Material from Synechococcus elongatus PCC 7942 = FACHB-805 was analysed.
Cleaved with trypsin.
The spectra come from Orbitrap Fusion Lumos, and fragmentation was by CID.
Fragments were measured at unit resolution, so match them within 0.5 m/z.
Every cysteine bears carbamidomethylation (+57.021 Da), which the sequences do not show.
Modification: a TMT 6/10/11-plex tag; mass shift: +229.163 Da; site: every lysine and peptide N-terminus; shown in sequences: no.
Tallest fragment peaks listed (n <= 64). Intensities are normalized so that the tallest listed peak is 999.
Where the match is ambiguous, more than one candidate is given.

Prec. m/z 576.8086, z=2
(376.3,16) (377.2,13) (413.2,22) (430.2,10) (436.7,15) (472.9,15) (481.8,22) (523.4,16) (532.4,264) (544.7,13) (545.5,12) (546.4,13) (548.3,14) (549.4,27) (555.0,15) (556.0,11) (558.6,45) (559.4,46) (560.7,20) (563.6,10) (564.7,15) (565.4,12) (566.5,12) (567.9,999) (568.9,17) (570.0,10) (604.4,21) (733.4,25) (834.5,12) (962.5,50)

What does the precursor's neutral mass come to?
The expression (m/z − 1.00728) × 2 evaluates to 1151.603 Da.

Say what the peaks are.
549.4 y5; 604.4 b4; 733.4 b5 +E; 962.5 b7 +TQ; 532.4 y5-NH3 or b8(2+); 567.9 precursor-H2O(2+)

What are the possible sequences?
FAGVETQTA [0.99]